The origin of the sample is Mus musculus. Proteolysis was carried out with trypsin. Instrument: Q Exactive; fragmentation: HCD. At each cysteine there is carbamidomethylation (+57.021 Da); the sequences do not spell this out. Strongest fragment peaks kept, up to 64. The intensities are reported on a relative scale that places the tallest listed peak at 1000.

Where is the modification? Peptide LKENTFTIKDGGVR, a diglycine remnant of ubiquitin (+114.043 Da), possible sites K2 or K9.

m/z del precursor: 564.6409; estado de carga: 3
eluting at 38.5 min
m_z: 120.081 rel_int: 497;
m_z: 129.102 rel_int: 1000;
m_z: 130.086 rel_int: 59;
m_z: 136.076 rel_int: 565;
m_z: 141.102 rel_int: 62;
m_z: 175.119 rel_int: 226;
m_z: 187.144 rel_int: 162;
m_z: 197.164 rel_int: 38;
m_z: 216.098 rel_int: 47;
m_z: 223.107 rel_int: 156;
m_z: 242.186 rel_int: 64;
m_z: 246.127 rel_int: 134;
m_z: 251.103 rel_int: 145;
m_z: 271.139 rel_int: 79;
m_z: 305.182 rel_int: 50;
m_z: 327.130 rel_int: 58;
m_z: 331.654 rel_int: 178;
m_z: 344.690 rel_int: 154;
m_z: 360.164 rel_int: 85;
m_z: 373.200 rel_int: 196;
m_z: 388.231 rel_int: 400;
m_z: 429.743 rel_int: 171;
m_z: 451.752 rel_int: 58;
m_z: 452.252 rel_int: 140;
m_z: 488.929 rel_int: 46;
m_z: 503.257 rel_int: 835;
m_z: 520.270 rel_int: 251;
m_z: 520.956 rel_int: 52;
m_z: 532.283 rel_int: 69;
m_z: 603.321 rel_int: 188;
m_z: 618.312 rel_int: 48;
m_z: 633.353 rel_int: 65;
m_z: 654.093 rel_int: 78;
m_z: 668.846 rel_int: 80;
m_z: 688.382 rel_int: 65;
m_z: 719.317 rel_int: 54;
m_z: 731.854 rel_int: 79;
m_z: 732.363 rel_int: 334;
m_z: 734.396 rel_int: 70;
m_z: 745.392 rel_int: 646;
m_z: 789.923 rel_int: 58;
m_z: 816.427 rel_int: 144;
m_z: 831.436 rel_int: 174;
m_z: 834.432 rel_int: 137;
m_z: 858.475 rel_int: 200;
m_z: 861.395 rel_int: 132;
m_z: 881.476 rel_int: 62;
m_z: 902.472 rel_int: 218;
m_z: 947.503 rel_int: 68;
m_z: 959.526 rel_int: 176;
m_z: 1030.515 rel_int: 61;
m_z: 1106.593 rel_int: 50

There is a fit between y6 2+ at 373.200, y6 at 745.392 and y7 at 858.475 and K9, and none between y6 2+ at 373.200, y6 at 745.392 and y7 at 858.475 and K2. The site is K9, that is, LKENTFTIK[+114.0429]DGGVR.

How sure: very high
Labelled peaks:
175.119  y1
388.231  y4
503.257  y5
745.392  y6
373.200  y6 2+
858.475  y7
429.743  y7 2+
959.526  y8
1106.593  y9
789.923  y13 2+
242.186  b2
834.432  b7
816.427  b7-H2O
216.098  int NT
120.081  immonium F